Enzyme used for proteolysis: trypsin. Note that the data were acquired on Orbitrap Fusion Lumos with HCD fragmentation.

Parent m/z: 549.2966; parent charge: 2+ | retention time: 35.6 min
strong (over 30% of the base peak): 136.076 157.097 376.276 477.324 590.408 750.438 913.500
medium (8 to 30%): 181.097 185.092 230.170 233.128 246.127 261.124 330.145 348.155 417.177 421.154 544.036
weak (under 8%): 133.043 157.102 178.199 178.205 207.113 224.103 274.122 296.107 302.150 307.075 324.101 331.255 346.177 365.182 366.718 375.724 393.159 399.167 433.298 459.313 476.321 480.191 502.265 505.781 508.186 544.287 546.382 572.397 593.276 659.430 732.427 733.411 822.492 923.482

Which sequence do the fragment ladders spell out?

The precursor has m/z 549.2966 and charge 2+, which gives a neutral mass of 1096.579 Da.

Start at 19.018 (water plus a proton) and follow the y series from the C-terminus:
y1 376.276: +357.258 = K(+229.16)
y2 477.324: +101.048 = T
y3 590.408: +113.084 = L/I
y4 750.438: +160.030 = C(+57.02)
y5 913.500: +163.062 = Y
Subtracting the last y ion from MH+: 184.09 = a mass that would fit P + S

The b ions, taken from the N-terminus, build up from a proton (1.007):
b2 185.092: +184.085 = a mass that would fit P + S
b3 348.155: +163.063 = Y
b4 508.186: +160.031 = C(+57.02)
The last b ion falls 571.39 short of MH+ minus water, which corresponds to a gap of unknown composition

That gives <gap 184.085>YC[Carbamidomethyl]LTK[TMT6plex]; these steps do not settle the rest. Read L as L or I.

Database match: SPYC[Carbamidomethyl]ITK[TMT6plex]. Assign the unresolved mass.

- SP: calculated 184.085, observed 184.085
The whole peptide comes to 1096.579 Da, against 1096.579 measured.

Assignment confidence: very high, 99%
Peak labels:
mz,ion
376.28,y1 +K[TMT6plex]
477.32,y2 +T
590.41,y3 +I
750.44,y4 +C[Carbamidomethyl]
375.72,y4^2+
913.50,y5 +Y
505.78,y6^2+ +P
185.09,b2 +SP
348.16,b3 +Y
508.19,b4 +C[Carbamidomethyl]
459.31,y2-H2O
572.40,y3-H2O
732.43,y4-H2O
733.41,y4-NH3
366.72,y4-H2O^2+
330.15,b3-H2O
157.10,a2
480.19,a4
233.13,int(PY-CO)
246.13,int(C[Carbamidomethyl]I-CO)
261.12,int(PY)
274.12,int(C[Carbamidomethyl]I)
296.11,int(YC[Carbamidomethyl]-CO)
324.10,int(YC[Carbamidomethyl])
421.15,int(PYC[Carbamidomethyl])
133.04,imm C(cam)
136.08,imm Y
230.17,intact tag